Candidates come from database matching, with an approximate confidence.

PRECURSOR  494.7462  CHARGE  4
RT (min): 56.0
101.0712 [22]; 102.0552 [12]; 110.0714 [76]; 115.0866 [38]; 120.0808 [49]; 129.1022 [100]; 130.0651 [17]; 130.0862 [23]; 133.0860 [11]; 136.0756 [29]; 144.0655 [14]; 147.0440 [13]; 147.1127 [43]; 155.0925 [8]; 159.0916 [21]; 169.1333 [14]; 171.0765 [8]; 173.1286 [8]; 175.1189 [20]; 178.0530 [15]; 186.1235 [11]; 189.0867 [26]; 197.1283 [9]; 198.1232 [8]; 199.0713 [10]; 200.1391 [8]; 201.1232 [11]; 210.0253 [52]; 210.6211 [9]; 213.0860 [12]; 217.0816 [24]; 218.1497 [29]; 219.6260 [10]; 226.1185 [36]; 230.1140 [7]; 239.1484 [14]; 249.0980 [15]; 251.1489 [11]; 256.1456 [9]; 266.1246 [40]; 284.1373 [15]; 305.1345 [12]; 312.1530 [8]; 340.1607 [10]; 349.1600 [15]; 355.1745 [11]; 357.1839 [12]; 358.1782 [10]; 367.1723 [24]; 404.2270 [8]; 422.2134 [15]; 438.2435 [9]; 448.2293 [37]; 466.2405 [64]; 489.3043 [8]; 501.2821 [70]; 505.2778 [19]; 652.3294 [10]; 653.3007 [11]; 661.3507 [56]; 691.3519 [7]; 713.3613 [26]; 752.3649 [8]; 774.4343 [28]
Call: HQTVPQNTGGKN[+0.9840]PDPWAK
Est. probability: 55%
Close rivals: HQTVPQN[+0.9840]TGGKNPDPWAK (confidence 40%)
These differ only in where the modification sits.
Protein match: Serotransferrin (TF, P02787)
Position in protein: 554-571
Species: Homo sapiens
Neutral mass: 1974.956 Da
Matched peaks for the first candidate: 101.0712 = Imm-Q, 110.0714 = Imm-H, 129.1022 = y1-H2O, 130.0862 = y1-NH3, 147.1127 = y1, 159.0916 = Imm-W, 200.1391 = y2-H2O, 201.1232 = y2-NH3, 218.1497 = y2, 249.0980 = b2-NH3, 266.1246 = b2, 340.1607 = PQN internal, 349.1600 = b3-H2O, 355.1745 = PWA internal, 357.1839 = y6²⁺, 367.1723 = b3, 404.2270 = y3, 438.2435 = a4, 448.2293 = b4-H2O, 466.2405 = b4, 501.2821 = y4, 691.3519 = b6, 713.3613 = y6

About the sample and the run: The material is from Homo sapiens. Protease for the digest: trypsin. Fragmentation by HCD.